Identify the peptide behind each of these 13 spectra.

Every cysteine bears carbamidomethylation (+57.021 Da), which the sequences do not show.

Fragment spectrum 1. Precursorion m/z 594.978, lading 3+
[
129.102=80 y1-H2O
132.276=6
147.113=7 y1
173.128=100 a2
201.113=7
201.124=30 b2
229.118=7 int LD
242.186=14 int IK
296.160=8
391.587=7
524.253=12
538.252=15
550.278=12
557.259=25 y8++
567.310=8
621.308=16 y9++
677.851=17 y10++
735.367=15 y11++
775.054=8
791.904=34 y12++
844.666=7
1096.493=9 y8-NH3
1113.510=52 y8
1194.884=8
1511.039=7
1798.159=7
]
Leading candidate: SILDIKPFDRCQYK (prob. 0.90)
Elemental formula: C80H127N21O23S
Explained intensity: 78%
Residues whose order the peaks leave open: S1-I2, P7-Y13

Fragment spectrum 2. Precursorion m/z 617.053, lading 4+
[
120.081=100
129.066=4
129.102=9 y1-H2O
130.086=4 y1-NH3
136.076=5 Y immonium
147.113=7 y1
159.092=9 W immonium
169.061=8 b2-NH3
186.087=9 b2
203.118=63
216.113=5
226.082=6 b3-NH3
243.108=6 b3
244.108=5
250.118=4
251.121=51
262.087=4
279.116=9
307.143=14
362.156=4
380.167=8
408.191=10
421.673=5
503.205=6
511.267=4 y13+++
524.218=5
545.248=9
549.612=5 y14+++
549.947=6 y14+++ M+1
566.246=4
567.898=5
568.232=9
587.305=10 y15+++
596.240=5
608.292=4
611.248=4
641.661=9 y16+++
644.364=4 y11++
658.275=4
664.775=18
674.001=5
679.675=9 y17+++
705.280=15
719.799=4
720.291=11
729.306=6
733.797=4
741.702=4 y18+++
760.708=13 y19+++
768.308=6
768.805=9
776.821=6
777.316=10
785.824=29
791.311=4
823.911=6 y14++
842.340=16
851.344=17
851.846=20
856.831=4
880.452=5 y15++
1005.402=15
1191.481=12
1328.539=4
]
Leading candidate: GQGWNYLDEDETLGRGSRQRK (prob. 0.90)
Elemental formula: C103H161N35O36
Explained intensity: 20%
Residues whose order the peaks leave open: G1-Q2, E9-D10, E11-R20

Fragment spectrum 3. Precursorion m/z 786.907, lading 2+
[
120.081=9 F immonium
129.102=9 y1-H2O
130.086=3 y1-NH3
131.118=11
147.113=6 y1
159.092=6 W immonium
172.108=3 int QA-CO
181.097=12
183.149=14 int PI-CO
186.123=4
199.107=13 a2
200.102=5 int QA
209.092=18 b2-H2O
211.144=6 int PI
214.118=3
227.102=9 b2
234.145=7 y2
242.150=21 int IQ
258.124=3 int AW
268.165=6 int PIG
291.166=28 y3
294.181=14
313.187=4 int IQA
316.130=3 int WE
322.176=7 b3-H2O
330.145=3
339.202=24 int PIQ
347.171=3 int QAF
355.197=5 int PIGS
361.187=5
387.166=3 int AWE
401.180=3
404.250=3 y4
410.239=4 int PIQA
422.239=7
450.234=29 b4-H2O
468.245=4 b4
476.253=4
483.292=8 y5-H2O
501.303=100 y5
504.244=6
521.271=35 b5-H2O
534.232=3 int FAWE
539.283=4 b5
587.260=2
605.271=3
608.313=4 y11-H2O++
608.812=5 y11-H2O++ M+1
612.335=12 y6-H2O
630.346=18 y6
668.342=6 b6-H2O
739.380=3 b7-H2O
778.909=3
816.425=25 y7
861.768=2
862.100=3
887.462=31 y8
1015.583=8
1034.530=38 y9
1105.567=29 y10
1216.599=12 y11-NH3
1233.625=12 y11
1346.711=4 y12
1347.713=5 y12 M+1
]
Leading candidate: EPIQAFAWEPIGSK (prob. 0.99)
Elemental formula: C74H109N17O21
Explained intensity: 87%
Residues whose order the peaks leave open: E1-P2

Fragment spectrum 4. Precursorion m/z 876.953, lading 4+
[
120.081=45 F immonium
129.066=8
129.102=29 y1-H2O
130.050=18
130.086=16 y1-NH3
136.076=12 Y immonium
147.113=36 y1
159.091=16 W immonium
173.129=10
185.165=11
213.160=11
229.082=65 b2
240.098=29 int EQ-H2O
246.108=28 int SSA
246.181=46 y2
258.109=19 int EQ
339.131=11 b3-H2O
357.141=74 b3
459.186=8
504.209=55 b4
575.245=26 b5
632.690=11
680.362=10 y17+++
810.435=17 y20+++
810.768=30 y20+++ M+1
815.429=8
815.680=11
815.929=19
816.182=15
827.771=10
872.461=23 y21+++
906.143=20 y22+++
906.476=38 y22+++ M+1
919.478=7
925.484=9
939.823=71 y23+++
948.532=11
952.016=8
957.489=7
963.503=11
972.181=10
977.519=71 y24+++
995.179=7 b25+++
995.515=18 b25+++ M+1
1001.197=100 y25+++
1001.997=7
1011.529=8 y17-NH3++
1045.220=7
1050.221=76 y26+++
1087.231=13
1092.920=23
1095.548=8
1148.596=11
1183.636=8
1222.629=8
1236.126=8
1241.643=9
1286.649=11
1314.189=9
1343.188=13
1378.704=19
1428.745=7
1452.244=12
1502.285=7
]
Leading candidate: [Acetyl]-GEQFALTTWPRHHNIFYRITSSAINFEVK (prob. 0.99)
Elemental formula: C162H238N44O44
Explained intensity: 72%
Residues whose order the peaks leave open: G1-E2, P10-H12, H13-N25, F26-E27

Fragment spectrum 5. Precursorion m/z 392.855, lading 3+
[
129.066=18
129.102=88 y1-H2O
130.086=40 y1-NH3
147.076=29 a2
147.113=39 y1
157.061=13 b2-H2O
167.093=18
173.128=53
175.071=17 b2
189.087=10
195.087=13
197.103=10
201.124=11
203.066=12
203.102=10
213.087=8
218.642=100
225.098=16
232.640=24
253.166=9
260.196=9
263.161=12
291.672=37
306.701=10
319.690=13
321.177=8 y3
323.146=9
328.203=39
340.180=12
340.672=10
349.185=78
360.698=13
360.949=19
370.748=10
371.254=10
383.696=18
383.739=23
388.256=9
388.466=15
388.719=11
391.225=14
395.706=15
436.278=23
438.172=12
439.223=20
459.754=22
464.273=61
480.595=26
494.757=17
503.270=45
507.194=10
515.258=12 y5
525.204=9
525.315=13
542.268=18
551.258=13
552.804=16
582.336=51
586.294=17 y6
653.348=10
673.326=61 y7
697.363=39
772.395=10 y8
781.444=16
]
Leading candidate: SSETVSAGHSSK (prob. 0.99)
Elemental formula: C46H77N15O21
Explained intensity: 23%
Residues whose order the peaks leave open: E3-T4, G8-H9

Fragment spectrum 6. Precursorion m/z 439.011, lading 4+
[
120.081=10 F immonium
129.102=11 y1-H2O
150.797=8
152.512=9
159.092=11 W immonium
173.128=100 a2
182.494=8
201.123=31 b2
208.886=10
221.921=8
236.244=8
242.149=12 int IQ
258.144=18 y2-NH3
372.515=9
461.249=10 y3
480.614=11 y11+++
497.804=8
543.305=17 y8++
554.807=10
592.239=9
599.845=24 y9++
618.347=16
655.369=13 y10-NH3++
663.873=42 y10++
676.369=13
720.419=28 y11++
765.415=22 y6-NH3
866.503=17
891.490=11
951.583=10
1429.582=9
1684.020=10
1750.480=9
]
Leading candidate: ISLIQIFRAHLWQK (prob. 0.90)
Elemental formula: C84H133N23O18
Explained intensity: 66%
Residues whose order the peaks leave open: I1-S2, F7-L11, W12-K14

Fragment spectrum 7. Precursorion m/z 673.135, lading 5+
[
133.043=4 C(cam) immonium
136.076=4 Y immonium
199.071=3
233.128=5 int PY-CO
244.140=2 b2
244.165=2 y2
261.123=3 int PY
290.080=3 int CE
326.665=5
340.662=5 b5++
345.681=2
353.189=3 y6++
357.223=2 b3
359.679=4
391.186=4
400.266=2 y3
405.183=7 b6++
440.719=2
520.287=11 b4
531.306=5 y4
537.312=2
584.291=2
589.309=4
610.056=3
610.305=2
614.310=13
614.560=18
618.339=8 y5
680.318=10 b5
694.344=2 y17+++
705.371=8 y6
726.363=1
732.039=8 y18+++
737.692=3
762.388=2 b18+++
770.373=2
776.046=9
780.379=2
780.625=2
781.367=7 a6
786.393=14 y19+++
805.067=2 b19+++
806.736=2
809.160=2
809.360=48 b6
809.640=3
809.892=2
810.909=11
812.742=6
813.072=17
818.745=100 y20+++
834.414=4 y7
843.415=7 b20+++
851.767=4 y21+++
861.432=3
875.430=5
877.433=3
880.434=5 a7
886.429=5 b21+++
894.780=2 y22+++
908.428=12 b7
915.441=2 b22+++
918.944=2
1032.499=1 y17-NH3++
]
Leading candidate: SRIYCEVPYIEQAYRRLSQDESSMRPK (prob. 0.99)
Elemental formula: C144H229N43O46S2
Explained intensity: 69%
Residues whose order the peaks leave open: S1-R2, E11-S18, P26-K27

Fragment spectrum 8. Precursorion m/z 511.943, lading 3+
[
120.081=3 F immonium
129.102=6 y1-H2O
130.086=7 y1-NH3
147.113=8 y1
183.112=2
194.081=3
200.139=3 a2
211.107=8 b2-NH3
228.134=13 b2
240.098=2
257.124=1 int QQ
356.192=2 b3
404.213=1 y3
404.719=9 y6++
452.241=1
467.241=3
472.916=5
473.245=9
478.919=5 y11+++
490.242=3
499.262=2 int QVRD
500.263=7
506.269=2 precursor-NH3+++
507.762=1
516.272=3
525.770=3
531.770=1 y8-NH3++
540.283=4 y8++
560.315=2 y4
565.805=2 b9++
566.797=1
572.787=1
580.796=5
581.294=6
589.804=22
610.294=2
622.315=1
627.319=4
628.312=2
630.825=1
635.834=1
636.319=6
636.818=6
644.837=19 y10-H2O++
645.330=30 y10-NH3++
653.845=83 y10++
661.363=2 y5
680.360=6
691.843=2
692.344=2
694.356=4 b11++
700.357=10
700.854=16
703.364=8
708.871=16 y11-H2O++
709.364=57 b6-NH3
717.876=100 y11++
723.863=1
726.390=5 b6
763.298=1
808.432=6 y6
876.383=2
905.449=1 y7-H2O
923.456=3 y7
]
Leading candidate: VQQVRDFTRQEK (prob. 0.99)
Elemental formula: C65H108N22O21
Explained intensity: 73%
Residues whose order the peaks leave open: Q10-E11

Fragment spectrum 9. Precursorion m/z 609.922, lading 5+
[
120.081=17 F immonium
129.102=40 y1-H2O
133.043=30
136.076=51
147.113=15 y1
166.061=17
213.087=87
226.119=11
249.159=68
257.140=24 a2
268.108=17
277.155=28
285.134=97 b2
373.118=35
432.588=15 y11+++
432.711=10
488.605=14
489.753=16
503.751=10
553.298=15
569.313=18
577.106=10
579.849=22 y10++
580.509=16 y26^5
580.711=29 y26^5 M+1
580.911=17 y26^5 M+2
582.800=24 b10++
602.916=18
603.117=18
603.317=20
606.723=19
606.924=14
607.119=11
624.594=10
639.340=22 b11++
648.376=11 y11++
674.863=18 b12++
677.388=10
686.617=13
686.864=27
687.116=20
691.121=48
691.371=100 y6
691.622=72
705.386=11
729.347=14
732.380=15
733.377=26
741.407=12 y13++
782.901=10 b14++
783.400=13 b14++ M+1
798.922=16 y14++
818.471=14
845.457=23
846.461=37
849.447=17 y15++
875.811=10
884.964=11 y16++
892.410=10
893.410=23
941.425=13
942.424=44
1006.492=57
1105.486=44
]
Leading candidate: FHHESRSLLGLATDEGHVVIRDITTNK (prob. 0.90)
Elemental formula: C132H213N41O42
Explained intensity: 34%
Residues whose order the peaks leave open: H3-G10, E15-G16, V18-R21, D22-N26

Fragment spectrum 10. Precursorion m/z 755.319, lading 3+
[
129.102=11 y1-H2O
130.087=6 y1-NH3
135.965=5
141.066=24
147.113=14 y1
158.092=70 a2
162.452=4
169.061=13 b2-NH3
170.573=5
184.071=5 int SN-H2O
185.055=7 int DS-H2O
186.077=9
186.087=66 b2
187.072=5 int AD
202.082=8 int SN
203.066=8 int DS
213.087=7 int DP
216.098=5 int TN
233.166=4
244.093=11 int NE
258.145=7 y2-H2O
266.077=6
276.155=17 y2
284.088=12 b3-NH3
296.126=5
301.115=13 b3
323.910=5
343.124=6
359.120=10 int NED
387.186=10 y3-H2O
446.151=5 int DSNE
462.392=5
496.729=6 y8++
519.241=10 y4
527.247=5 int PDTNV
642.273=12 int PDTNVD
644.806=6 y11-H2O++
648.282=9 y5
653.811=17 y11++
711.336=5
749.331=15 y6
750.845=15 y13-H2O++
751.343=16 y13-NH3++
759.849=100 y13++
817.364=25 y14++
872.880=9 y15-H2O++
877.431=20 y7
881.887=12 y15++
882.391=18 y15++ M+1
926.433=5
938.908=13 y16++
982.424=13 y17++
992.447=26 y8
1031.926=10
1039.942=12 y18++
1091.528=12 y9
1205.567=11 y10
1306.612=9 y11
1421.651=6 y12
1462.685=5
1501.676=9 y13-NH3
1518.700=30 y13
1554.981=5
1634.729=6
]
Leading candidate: NADSNEDPDTNVDKTENEEK (prob. 0.99)
Elemental formula: C88H138N26O44
Explained intensity: 86%
Residues whose order the peaks leave open: N1-A2, N17-E18

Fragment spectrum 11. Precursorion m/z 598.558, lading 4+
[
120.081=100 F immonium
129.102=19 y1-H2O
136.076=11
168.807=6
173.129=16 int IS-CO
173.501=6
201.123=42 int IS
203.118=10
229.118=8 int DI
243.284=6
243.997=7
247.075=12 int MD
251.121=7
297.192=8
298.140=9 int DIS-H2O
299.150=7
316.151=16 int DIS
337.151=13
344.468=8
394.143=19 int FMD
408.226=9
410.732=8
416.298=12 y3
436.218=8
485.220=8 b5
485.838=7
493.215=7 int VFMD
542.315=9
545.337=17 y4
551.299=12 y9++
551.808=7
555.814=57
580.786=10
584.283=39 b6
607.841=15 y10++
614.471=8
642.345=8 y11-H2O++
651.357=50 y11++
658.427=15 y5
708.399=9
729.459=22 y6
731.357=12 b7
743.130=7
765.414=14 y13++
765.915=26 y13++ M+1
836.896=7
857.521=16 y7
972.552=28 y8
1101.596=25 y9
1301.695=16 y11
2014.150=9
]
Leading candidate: MQGPAVFMDISLEDQALELRK (prob. 0.99)
Elemental formula: C104H171N27O33S2
Explained intensity: 70%
Residues whose order the peaks leave open: M1-A5, D9-I10, L19-K21

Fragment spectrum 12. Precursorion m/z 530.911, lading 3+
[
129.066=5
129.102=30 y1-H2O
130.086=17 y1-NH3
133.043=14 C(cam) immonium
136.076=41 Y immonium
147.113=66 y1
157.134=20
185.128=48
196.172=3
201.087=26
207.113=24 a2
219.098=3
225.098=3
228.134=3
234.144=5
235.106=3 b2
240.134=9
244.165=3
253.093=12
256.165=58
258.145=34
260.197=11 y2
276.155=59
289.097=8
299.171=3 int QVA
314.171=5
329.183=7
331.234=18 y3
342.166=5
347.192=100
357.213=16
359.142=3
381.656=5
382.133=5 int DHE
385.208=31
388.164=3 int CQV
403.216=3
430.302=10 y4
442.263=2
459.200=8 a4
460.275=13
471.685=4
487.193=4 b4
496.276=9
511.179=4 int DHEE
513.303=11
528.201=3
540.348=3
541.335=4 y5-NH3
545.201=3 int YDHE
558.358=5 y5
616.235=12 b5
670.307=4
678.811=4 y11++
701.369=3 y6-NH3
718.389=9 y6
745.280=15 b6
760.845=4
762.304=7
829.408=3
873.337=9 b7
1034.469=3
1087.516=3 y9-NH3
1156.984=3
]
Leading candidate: AYDHEEQCQVAIK (prob. 0.99)
Elemental formula: C67H103N19O24S
Explained intensity: 38%
Residues whose order the peaks leave open: A1-Y2, D3-H4

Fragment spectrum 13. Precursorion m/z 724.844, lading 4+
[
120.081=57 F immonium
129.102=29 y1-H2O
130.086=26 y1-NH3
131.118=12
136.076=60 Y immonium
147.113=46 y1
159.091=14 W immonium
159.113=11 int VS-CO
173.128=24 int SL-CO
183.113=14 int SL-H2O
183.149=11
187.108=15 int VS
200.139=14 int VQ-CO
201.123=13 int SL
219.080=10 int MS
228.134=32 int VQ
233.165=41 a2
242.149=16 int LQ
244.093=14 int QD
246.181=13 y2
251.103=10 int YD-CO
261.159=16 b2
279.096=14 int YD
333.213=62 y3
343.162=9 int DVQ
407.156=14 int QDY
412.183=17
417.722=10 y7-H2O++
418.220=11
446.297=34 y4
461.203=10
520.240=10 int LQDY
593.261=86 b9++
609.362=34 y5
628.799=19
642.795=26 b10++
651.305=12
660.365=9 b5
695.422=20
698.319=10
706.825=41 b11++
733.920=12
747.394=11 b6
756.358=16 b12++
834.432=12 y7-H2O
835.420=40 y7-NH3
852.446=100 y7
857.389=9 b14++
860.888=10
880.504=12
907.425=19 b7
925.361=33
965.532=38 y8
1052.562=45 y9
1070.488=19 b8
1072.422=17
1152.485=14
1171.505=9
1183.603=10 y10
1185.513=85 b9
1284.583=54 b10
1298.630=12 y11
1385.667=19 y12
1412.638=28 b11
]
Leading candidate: LFGRWSCYDVQVSDMSLQDYISVK (prob. 0.99)
Elemental formula: C129H194N32O40S2
Explained intensity: 85%
Residues whose order the peaks leave open: L1-F2, G3-W5, Q18-D19

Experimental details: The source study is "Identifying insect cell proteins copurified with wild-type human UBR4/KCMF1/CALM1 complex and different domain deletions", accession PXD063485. Biological source: Trichoplusia ni. Experimental condition: strain: High Five cells; material: purified recombinant human UBR4/KCMF1/CALM1 complex with copurified insect proteins; extract: HisTrap affinity and size-exclusion purification. Enzyme used for proteolysis: trypsin. The fragmentation method was HCD, and the measurements were made on Orbitrap Exploris 480.